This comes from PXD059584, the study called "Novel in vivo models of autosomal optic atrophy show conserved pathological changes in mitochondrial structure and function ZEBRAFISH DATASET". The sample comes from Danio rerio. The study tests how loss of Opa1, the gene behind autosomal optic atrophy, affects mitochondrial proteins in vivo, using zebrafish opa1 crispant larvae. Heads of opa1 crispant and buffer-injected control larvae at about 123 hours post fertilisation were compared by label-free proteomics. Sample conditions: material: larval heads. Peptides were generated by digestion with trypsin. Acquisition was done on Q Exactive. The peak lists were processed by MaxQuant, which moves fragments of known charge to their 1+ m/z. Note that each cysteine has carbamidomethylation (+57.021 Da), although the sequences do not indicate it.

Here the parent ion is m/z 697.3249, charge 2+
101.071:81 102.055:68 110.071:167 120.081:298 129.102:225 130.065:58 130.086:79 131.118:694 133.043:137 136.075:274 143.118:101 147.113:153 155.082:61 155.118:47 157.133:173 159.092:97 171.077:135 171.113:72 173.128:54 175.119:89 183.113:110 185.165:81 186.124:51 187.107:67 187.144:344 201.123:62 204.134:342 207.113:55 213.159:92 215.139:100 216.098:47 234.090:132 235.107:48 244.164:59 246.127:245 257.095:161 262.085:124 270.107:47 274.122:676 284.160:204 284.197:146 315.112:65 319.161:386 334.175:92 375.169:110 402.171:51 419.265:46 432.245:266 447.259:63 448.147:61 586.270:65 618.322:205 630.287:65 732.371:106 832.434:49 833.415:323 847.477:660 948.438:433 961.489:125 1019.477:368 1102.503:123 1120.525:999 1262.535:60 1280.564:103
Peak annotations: y(10) 1120.53 | b(2) 274.12 | y(8) 948.44 | y(3) 319.16 | y(9) 1019.48 | y(2) 204.13 | y(7) 833.42 | y(4) 432.25 | a(2) 246.13 | y(1)-H2O 129.10 | y(5) 618.32 | y(1) 147.11 | immonium C(cam) 133.04 | internal CT-CO 234.09 | internal CT 262.09 | b(3) 375.17 | y(6) 732.37 | y(11) 1280.56 | immonium W 159.09 | y(1)-NH3 130.09 | y(2)-NH3 187.11 | internal CTAD 448.15 | y(11)-H2O 1262.54 | y(2)-H2O 186.12 | internal TN 216.10
Candidate: ICTADTNWLDGK (confident)
Elemental formula: C59H92N16O21S; Explained intensity: 52%; Cleavages seen: 11 of 11; Protein match: Peptidyl-prolyl cis-trans isomerase (ppiab, Q6PC53); Peptide ends: one end was not made by the enzyme; Order taken from the database: none